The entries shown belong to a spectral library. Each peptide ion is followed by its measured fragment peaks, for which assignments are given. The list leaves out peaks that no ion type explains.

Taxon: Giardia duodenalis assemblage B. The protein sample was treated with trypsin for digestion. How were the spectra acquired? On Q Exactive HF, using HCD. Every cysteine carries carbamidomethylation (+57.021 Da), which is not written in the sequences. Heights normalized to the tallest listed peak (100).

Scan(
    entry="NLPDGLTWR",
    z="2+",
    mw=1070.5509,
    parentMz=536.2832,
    peakList=[
    (86.0970,50,"immonium L/I"),
    (87.0560,2,"a1"),
    (88.0398,4,"immonium D"),
    (171.1129,2,"internal-GL"),
    (175.1187,11,"y1"),
    (185.0923,8,"internal-PD-CO"),
    (200.1393,100,"a2"),
    (213.0865,9,"internal-PD"),
    (215.1388,3,"internal-LT"),
    (228.1340,12,"b2"),
    (270.1086,3,"internal-PDG"),
    (325.1852,2,"b3"),
    (361.1964,3,"y2"),
    (413.7153,2,"y7-H2O^2"),
    (422.7178,19,"y7^2"),
    (462.2436,7,"y3"),
    (484.2424,2,"internal-PDGLT"),
    (632.3517,37,"y5"),
    (729.3655,3,"y6-H2O"),
    (747.3787,21,"y6"),
    (844.4308,72,"y7")
]
)
Confidence: 99%

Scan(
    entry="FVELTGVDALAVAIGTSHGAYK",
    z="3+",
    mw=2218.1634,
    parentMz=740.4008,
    peakList=[
    (171.1126,5,"internal-AV"),
    (185.1278,6,"internal-AL"),
    (187.1435,6,"internal-LT-CO"),
    (197.1281,9,"internal-LT-H2O"),
    (201.1228,9,"internal-VE-CO"),
    (215.1390,15,"internal-LT"),
    (219.1491,100,"a2"),
    (229.1179,7,"internal-VE"),
    (243.1334,5,"internal-EL"),
    (247.1439,51,"b2"),
    (258.1438,10,"internal-TGV"),
    (310.1753,5,"y2"),
    (341.2186,5,"internal-VAIG"),
    (343.1603,5,"internal-GVDA"),
    (371.1920,7,"internal-DALA"),
    (373.1716,7,"internal-TGVD"),
    (376.1868,28,"b3"),
    (438.2337,9,"y4"),
    (575.2907,7,"y5"),
    (662.3250,5,"y6"),
    (763.3685,6,"y7"),
    (820.3955,44,"y8"),
    (865.9518,5,"y18^2"),
    (933.4774,28,"y9"),
    (1004.5153,50,"y10"),
    (1103.5812,27,"y11"),
    (1174.6254,32,"y12"),
    (1287.7109,11,"y13"),
    (1473.7671,10,"y15")
]
)
Confidence: 90%

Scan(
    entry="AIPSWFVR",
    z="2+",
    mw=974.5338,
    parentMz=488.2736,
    peakList=[
    (70.0659,100,"immonium P"),
    (72.0815,18,"immonium V"),
    (86.0970,86,"immonium L/I"),
    (120.0810,23,"immonium F"),
    (157.0973,15,"internal-PS-CO"),
    (157.1335,57,"a2"),
    (159.0913,8,"immonium W"),
    (175.1186,18,"y1"),
    (183.1492,14,"internal-IP-CO"),
    (185.0921,15,"internal-PS"),
    (185.1283,11,"b2"),
    (211.1442,6,"internal-IP"),
    (396.2123,11,"y6^2"),
    (421.2547,10,"y3"),
    (518.2377,3,"internal-PSWF"),
    (607.3358,24,"y4"),
    (676.3525,2,"y5-H2O"),
    (694.3655,37,"y5"),
    (791.4195,31,"y6")
]
)
Confidence: 95%

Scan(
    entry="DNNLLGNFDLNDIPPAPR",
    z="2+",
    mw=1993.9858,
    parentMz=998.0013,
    peakList=[
    (175.1191,3,"y1"),
    (200.1384,2,"internal-NL-CO"),
    (228.1342,2,"internal-NL"),
    (230.0772,19,"b2"),
    (272.1713,9,"y2"),
    (316.1264,2,"a3"),
    (326.1101,2,"b3-H2O"),
    (327.0924,4,"b3-NH3"),
    (342.1781,2,"internal-NNL"),
    (344.1197,22,"b3"),
    (429.2075,6,"a4"),
    (439.1976,2,"b4-H2O"),
    (440.1785,3,"b4-NH3"),
    (440.2610,6,"y4"),
    (457.2044,14,"b4"),
    (520.2894,5,"y5-NH3"),
    (537.3143,100,"y5"),
    (553.2628,3,"b5-NH3"),
    (570.2881,3,"b5"),
    (610.2827,1,"b6-NH3"),
    (650.3977,14,"y6"),
    (724.3272,2,"b7-NH3"),
    (765.4250,3,"y7"),
    (871.3920,2,"b8-NH3"),
    (879.4708,6,"y8"),
    (888.4219,2,"b8"),
    (992.5519,7,"y9"),
    (1099.5072,2,"b10-NH3"),
    (1107.5780,11,"y10"),
    (1254.6516,8,"y11"),
    (1368.6805,6,"y12"),
    (1407.6919,1,"y13-H2O"),
    (1408.6740,4,"y13-NH3"),
    (1425.7097,36,"y13"),
    (1538.7933,16,"y14"),
    (1651.8680,2,"y15")
]
)
Confidence: 98%

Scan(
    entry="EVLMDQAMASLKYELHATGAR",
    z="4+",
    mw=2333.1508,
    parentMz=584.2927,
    peakList=[
    (175.1188,16,"y1"),
    (201.1233,100,"a2"),
    (211.1074,12,"b2-H2O"),
    (217.1365,34,"internal-LM-CO"),
    (219.0788,7,"internal-MD-CO"),
    (229.1179,40,"b2"),
    (244.0928,37,"internal-DQ"),
    (245.1314,12,"internal-LM"),
    (247.0740,9,"internal-MD"),
    (303.1761,7,"y3"),
    (306.6644,12,"y6^2"),
    (315.1288,25,"internal-DQA"),
    (324.1922,23,"b3-H2O"),
    (360.1574,8,"internal-LMD"),
    (363.2043,9,"y7^2"),
    (375.1327,13,"internal-MDQ"),
    (404.2258,15,"y4"),
    (446.1708,13,"internal-MDQA"),
    (475.2625,41,"y5"),
    (540.2883,7,"y15^3"),
    (573.3068,13,"y10^2"),
    (612.3199,25,"y6"),
    (621.3089,13,"y17^3"),
    (673.3607,14,"y12^2"),
    (708.8845,32,"y13^2"),
    (725.4078,18,"y7"),
    (774.4034,32,"y14^2"),
    (809.9216,38,"y15^2"),
    (854.4468,18,"y8"),
    (865.4380,7,"y16-NH3^2"),
    (931.4722,16,"y17^2"),
    (1017.5106,44,"y9"),
    (1145.5969,17,"y10")
]
)
Confidence: 99%

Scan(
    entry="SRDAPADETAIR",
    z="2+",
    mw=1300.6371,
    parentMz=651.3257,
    peakList=[
    (158.0921,9,"y1-NH3"),
    (175.1187,94,"y1"),
    (227.1137,42,"b2-NH3"),
    (244.1395,16,"b2"),
    (271.1765,19,"y2-NH3"),
    (272.1350,8,"internal-RD"),
    (342.1420,30,"b3-NH3"),
    (359.1671,45,"b3"),
    (413.1772,19,"b4-NH3"),
    (430.2049,18,"b4"),
    (436.7264,16,"y8^2"),
    (460.2867,39,"y4"),
    (463.2028,20,"b9-H2O^2"),
    (498.7189,10,"b10-H2O^2"),
    (589.3304,85,"y5"),
    (642.3226,35,"precursor-H2O^2"),
    (642.8059,41,"precursor-NH3^2"),
    (713.3209,100,"b7"),
    (775.3940,9,"y7"),
    (842.3649,24,"b8"),
    (872.4454,61,"y8"),
    (943.4883,40,"y9"),
    (1014.4397,27,"b10"),
    (1040.5023,11,"y10-H2O"),
    (1058.5070,32,"y10"),
    (1127.5309,16,"b11")
]
)
Confidence: 99%